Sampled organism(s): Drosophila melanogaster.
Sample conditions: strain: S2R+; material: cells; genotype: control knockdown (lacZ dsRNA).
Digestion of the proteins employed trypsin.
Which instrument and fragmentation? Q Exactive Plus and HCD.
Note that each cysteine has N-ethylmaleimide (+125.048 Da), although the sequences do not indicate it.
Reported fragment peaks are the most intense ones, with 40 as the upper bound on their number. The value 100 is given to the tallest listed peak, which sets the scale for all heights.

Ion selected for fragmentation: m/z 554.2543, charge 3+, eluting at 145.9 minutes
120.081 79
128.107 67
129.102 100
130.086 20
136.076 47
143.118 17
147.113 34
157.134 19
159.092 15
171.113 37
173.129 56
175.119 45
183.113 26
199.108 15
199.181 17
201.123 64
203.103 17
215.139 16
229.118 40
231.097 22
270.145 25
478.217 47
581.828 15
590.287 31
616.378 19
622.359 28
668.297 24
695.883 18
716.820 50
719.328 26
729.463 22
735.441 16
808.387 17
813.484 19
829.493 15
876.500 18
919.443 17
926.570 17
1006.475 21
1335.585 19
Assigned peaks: y1+ +R at 175.119; y4+ +FMH at 590.287; y5+ +E at 719.328; y7+ +SL at 919.443; y8+ +S at 1006.475; y10+ +TC at 1335.585; y10++ at 668.297; y11++ +P at 716.820; y11+++ at 478.217; b2+ +ID at 229.118; a2+ at 201.123; Imm-F at 120.081
Call: IDPTCSSLEFMHR
Match probability: 0.99
Monoisotopic mass: 1659.7385 Da; Explained intensity: 38%; Bonds covered: 7 of 12; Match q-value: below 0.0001; Species: Drosophila melanogaster; Neutral mass: 1659.741 Da; Stretches of unproven order: I1-D2, T4-C5, S7-L8, F10-H12